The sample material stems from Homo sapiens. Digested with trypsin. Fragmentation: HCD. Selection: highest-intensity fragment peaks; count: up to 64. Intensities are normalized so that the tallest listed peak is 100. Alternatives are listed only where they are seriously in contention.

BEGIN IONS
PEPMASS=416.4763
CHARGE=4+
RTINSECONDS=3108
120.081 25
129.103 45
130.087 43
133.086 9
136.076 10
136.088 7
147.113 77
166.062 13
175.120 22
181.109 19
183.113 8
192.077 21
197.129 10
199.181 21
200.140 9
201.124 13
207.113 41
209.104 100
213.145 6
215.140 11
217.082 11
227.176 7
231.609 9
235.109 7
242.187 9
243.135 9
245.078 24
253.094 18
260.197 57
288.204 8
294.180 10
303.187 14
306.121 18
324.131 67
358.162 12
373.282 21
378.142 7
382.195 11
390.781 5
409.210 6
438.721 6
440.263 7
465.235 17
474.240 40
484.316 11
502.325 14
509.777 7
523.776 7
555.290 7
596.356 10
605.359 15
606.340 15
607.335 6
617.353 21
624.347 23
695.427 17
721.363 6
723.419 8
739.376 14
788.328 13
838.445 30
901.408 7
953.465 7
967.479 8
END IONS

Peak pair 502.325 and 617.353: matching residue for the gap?
The match is aspartate (D): gap 115.028, residue mass 115.027.

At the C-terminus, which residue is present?
Lysine (K).

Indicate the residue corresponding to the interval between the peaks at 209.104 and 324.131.
The gap is 115.027, which matches aspartate (D), residue mass 115.027.

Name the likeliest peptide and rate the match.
{"AHDPSVRPSVDEILK": 0.99}

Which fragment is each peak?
{"209.104": "b2", "147.113": "y1", "324.131": "b3", "260.197": "y2", "129.103": "y1-H2O", "130.087": "y1-NH3", "474.240": "b9^2+", "245.078": "int. DE", "624.347": "int. PSVRPS", "617.353": "y5", "373.282": "y3", "199.181": "int. IL-CO", "181.109": "a2", "306.121": "b3-H2O", "253.094": "int. HD", "465.235": "b9-H2O^2+", "502.325": "y4", "358.162": "int. DEI", "217.082": "int. DE-CO", "382.195": "b7^2+", "215.140": "int. EI-CO", "484.316": "y4-H2O", "243.135": "int. EI", "242.187": "y2-H2O", "440.263": "int. PSVR", "227.176": "int. IL", "523.776": "b10^2+"}